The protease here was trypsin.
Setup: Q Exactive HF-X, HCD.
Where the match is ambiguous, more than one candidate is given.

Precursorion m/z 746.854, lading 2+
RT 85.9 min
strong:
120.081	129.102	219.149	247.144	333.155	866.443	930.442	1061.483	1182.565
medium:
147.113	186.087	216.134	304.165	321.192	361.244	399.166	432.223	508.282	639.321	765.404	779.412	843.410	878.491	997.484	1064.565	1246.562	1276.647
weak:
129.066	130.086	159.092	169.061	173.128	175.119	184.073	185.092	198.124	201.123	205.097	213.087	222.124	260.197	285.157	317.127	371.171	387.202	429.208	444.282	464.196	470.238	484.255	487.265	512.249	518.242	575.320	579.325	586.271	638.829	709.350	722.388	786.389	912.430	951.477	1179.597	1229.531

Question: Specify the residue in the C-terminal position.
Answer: That is lysine (K).

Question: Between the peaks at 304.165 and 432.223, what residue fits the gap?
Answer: gap=128.058; residue=glutamine (Q); residue mass=128.059

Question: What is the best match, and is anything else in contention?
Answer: {"VFGQMSGFMM(ox)TLK": "very strong, 98%"}

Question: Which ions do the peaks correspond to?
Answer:
y1	147.113
y2	260.197
y3	361.244
y4	508.282
y5	639.321
y6	786.389
y7	843.410
y8	930.442
y9	1061.483
y11	1246.562
b2	247.144
b3	304.165
b4	432.223
y1-H2O	129.102
y1-NH3	130.086
y4-CH4SO	444.282
y5-CH4SO	575.320
y6-CH4SO	722.388
y7-CH4SO	779.412
y8-CH4SO	866.443
y8-H2O	912.430
y9-CH4SO	997.484
y10-H2O++	586.271
y11-CH4SO	1182.565
y11-NH3	1229.531
a2	219.149
GQ internal	186.087
FG internal	205.097
GQM internal	317.127
FGQ internal	333.155
FGQM internal	464.196
imm(F)	120.081

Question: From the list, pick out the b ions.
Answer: b2, b3 and b4.

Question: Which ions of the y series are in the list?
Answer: y1, y2, y3, y4, y5, y6, y7, y8, y9 and y11.